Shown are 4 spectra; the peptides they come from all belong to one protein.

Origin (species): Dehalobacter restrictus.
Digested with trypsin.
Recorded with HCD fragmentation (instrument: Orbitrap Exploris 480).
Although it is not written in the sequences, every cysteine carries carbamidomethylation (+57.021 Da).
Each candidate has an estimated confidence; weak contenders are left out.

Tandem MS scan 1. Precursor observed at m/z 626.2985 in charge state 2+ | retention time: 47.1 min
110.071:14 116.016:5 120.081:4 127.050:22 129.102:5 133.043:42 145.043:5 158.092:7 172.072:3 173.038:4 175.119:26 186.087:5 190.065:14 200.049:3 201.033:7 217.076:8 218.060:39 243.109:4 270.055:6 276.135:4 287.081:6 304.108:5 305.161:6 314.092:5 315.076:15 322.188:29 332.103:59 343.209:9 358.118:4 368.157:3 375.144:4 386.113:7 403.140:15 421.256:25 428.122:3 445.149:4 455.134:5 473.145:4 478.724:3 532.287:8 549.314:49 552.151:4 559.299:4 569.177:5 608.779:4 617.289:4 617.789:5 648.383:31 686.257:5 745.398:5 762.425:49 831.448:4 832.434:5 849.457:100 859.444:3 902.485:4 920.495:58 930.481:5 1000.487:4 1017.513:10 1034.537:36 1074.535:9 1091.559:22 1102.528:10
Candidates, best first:
#1 CGNASNVQVFR: secure
Assigned peaks: 849.457 is y7, 332.103 is b3, 920.495 is y8, 549.314 is y4, 762.425 is y6, 133.043 is a1, 218.060 is b2, 1034.537 is y9, 648.383 is y5, 322.188 is y2, 175.119 is y1, 421.256 is y3, 1091.559 is y10, 403.140 is b4, 315.076 is b3-NH3, 190.065 is a2, 1017.513 is y9-NH3, 1074.535 is y10-NH3, 532.287 is y4-NH3, 158.092 is y1-NH3, 386.113 is b4-NH3, 305.161 is y2-NH3, 832.434 is y7-NH3, 745.398 is y6-NH3, 304.108 is a3, 617.789 is p-NH3(2+), 686.257 is b7-NH3, 314.092 is b3-H2O, 186.087 is internal NA, 902.485 is y8-H2O, 243.109 is internal GNA, 120.081 is immonium F, 375.144 is a4, 473.145 is b5-NH3, 617.289 is p-H2O(2+), 831.448 is y7-H2O, 172.072 is internal GN, 200.049 is b2-H2O

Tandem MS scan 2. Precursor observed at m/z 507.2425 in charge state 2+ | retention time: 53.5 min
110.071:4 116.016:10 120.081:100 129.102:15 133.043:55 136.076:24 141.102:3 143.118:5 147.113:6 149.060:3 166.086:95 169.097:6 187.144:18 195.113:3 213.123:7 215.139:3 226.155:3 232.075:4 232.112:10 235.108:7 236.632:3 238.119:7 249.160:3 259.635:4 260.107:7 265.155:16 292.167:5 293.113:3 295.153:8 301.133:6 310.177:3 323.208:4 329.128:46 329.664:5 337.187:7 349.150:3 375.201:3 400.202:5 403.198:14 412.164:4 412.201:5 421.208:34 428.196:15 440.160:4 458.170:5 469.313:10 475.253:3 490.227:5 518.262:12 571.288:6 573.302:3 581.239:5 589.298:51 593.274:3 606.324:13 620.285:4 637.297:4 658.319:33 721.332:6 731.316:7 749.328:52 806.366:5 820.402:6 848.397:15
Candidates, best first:
#1 KYEPACVF: secure
Assigned peaks: 120.081 is immonium F, 166.086 is y1, 133.043 is immonium C(cam), 749.328 is b6, 589.298 is b5, 329.128 is internal PAC, 421.208 is b3, 136.076 is immonium Y, 265.155 is y2, 428.196 is internal PACV, 848.397 is b7, 403.198 is b3-H2O, 518.262 is b4, 232.112 is internal CV-CO, 295.153 is b5(2+), 260.107 is internal CV, 731.316 is b6-H2O, 820.402 is a7, 571.288 is b5-H2O, 169.097 is internal PA, 721.332 is a6, 458.170 is internal EPAC, 292.167 is b2, 232.075 is internal AC, 259.635 is b4(2+), 593.274 is y5, 293.113 is internal YE, 141.102 is internal PA-CO

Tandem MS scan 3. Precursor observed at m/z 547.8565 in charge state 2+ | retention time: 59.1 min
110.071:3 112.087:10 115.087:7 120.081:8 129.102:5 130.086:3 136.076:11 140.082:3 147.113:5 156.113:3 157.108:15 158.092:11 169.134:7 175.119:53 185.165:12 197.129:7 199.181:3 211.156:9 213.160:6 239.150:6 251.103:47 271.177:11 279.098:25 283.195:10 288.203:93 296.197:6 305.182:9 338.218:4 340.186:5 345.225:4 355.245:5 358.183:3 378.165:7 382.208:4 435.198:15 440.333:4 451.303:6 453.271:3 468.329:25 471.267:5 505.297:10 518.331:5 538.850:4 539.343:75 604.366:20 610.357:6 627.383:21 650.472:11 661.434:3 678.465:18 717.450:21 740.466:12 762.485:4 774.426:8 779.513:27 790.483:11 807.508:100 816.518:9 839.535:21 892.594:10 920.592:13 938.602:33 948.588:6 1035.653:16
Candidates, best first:
#1 RVVLPIELR: secure
Assigned peaks: 807.508 is b7, 288.203 is y2, 539.343 is p-NH3(2+), 175.119 is y1, 938.602 is y8, 779.513 is a7, 468.329 is b4, 627.383 is y5, 839.535 is y7, 678.465 is b6, 157.108 is y1-H2O, 920.592 is b8, 185.165 is internal VL-CO, 740.466 is y6, 790.483 is b7-NH3, 271.177 is y2-NH3, 650.472 is a6, 158.092 is y1-NH3, 283.195 is b5(2+), 112.087 is immonium R-NH3, 892.594 is a8, 213.160 is internal VL, 451.303 is b4-NH3, 239.150 is b2-NH3, 610.357 is y5-NH3, 355.245 is b3, 340.186 is internal PIE, 440.333 is a4, 538.850 is p-H2O(2+), 338.218 is b3-NH3, 661.434 is b6-NH3, 453.271 is internal LPIE

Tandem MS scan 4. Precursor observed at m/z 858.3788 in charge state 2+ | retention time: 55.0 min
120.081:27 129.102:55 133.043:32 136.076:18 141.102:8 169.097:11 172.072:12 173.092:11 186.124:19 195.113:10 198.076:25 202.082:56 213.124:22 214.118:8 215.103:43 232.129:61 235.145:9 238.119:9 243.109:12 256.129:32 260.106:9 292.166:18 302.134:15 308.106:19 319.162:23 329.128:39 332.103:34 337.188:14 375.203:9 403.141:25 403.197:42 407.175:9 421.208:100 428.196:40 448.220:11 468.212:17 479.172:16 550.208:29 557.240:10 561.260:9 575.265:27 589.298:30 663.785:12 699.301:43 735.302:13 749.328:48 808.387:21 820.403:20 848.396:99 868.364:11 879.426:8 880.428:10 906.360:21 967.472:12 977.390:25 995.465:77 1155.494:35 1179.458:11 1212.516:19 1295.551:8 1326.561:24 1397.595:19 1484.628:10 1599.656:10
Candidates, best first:
#1 KYEPACVFCGNASNV: secure
Assigned peaks: 421.208 is b3, 848.396 is b7, 995.465 is b8, 232.129 is y2, 202.082 is internal SN, 749.328 is b6, 215.103 is y2-NH3, 699.301 is b12(2+), 403.197 is b3-H2O, 428.196 is internal PACV, 329.128 is internal PAC, 1155.494 is b9, 332.103 is internal CGN, 133.043 is immonium C(cam), 589.298 is b5, 120.081 is immonium F, 575.265 is internal PACVF, 403.141 is internal CGNA, 1326.561 is b11, 319.162 is y3, 820.403 is a7, 1212.516 is b10, 308.106 is internal FC, 1397.595 is b12, 136.076 is immonium Y, 292.166 is b2, 479.172 is internal FCGN, 302.134 is y3-NH3, 663.785 is b11(2+), 243.109 is internal GNA, 172.072 is internal GN, 967.472 is a8, 868.364 is y8, 169.097 is internal PA, 1484.628 is b13, 260.106 is internal CV, 407.175 is internal CVF, 561.260 is y6, 141.102 is internal PA-CO, 214.118 is y2-H2O, 1295.551 is y12

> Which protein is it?
AbrB/MazE/SpoVT family DNA-binding domain-containing protein (GQ588_00875, A0A857DGF9).

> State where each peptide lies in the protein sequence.
RVVLPIELR (15-23), KYEPACVF (47-54), KYEPACVFCGNASNV (47-61), CGNASNVQVFR (55-65).

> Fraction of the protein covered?
That is 28 of 88 residues, so 32%.